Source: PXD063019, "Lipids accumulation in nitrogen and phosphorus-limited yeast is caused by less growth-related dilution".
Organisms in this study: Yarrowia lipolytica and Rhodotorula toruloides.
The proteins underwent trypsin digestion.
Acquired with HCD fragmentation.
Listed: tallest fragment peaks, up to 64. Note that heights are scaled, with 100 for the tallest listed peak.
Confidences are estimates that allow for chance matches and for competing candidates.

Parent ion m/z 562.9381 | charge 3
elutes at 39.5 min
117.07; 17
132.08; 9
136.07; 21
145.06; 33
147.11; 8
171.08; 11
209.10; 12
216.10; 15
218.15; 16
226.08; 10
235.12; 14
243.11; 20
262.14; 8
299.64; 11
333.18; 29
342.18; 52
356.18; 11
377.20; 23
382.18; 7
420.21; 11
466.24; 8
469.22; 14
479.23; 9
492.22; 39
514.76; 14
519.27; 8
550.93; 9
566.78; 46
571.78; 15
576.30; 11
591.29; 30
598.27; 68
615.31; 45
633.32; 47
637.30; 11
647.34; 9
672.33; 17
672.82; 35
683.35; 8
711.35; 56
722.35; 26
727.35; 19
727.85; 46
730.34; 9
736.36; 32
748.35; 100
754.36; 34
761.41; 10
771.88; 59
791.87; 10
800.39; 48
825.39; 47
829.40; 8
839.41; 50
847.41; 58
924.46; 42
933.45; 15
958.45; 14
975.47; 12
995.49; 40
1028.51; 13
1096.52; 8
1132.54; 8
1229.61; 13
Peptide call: SGAQNPHAVAYVDAMR
Est. probability: 99%
PTMs: none
Molecular formula: C71H111N23O23S
Theoretical neutral mass: 1685.7944 Da
Precursor mass error: -1.1 ppm
Marked peaks: 771.88 [y14++], 800.39 [y15++], 825.39 [y7], 566.78 [y10++], 727.85 [y13-NH3++], 615.31 [y11++], 924.46 [y8], 995.49 [y9], 492.22 [y4], 754.36 [y6], 145.06 [b2], 736.36 [y13++], 591.29 [y5], 377.20 [y3], 136.07 [immonium Y], 243.11 [QN internal], 727.35 [y13-H2O++], 117.07 [a2], 672.33 [y12++], 216.10 [b3], 933.45 [b10], 235.12 [PH internal], 1229.61 [y11], 209.10 [HA internal], 791.87 [y15-NH3++], 1096.52 [b11], 1132.54 [y10], 382.18 [b8++]